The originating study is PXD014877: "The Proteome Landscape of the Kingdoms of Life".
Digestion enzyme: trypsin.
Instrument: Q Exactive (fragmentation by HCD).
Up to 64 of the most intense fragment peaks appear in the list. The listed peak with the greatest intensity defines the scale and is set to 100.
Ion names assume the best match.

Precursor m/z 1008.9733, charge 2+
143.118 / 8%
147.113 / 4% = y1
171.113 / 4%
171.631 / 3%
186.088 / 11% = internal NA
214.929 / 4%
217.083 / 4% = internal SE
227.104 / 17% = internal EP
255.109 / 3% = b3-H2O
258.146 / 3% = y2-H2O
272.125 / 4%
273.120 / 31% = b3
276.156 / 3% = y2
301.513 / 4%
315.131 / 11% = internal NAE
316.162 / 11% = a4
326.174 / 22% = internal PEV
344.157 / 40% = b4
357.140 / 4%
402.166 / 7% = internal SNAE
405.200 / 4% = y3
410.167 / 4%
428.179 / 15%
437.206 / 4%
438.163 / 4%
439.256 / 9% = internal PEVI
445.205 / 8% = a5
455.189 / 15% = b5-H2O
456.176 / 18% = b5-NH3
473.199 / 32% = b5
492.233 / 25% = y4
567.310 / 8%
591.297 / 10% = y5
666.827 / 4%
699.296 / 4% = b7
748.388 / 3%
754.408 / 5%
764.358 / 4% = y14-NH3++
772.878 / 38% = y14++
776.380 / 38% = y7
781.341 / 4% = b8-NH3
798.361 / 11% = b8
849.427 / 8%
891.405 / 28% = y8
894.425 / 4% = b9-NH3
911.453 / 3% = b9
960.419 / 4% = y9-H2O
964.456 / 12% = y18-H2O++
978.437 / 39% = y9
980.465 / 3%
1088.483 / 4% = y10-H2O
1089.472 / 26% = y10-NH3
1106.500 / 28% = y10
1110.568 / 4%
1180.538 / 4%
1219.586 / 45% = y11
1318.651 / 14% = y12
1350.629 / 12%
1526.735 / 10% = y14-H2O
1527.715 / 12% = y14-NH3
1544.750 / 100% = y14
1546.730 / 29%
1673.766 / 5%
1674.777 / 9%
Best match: ASNAEPEVIQSN(+0.98)GQVSEEK
How sure: confident
Could also be: nothing close
Modified residues: deamidation on N12; Formula: C82H133N23O36; Calculated monoisotopic mass: 2015.9284 Da; Cleavages seen: 14 of 18; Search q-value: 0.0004; Source protein: Zinc finger E-box-binding homeobox 1 (ZEB1, P36197); Location: 1092-1110; Protein's organism: Gallus gallus; Precursor neutral mass: 2015.932 Da